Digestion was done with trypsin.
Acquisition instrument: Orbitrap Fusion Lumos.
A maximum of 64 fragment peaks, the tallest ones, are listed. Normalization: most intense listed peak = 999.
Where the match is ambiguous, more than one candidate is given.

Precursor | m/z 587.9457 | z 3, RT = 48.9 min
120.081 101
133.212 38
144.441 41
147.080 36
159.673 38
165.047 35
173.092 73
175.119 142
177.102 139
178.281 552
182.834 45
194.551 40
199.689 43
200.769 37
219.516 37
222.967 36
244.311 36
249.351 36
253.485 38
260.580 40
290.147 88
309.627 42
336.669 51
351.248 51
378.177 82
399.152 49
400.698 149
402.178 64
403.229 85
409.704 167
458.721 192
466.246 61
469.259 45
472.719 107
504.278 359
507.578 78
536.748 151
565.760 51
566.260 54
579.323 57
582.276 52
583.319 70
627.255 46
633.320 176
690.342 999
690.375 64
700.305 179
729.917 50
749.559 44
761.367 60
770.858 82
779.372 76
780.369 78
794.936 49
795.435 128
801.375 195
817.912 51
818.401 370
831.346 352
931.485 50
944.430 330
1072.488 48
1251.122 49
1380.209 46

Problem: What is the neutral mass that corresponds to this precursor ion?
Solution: Result 1760.815 Da; calc: (m/z − 1.00728) × 3.

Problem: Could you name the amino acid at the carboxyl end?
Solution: R (arginine).

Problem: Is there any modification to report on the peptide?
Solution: No, nothing to report.

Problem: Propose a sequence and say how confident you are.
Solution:
1) GFGTHAEMLQGETLDR (0.99)

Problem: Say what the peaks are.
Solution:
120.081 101 imm(F)
133.212 38 ?
144.441 41 ?
147.080 36 ?
159.673 38 ?
165.047 35 ?
173.092 73 ?
175.119 142 y1
177.102 139 a2
178.281 552 ?
182.834 45 ?
194.551 40 ?
199.689 43 ?
200.769 37 ?
219.516 37 ?
222.967 36 ?
244.311 36 ?
249.351 36 ?
253.485 38 ?
260.580 40 ?
290.147 88 y2
309.627 42 ?
336.669 51 y6-H2O++
351.248 51 ?
378.177 82 ?
399.152 49 ?
400.698 149 y7-H2O++
402.178 64 ?
403.229 85 y3
409.704 167 y7++
458.721 192 ?
466.246 61 y8++
469.259 45 ?
472.719 107 b9++
504.278 359 y4
507.578 78 ?
536.748 151 b10++
565.760 51 ?
566.260 54 ?
579.323 57 ?
582.276 52 precursor-NH3+++
583.319 70 ?
627.255 46 ?
633.320 176 y5
690.342 999 y6
690.375 64 ?
700.305 179 b7
729.917 50 ?
749.559 44 ?
761.367 60 ?
770.858 82 y14-NH3++
779.372 76 y14++
780.369 78 ?
794.936 49 ?
795.435 128 ?
801.375 195 y7-NH3
817.912 51 ?
818.401 370 y7
831.346 352 b8
931.485 50 y8
944.430 330 b9
1072.488 48 b10
1251.122 49 ?
1380.209 46 ?

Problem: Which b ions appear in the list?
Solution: b7, b8, b9 and b10.

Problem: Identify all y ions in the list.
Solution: y1, y2, y3, y4, y5, y6, y7, y8 and y14.

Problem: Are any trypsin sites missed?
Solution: Missed sites: 0.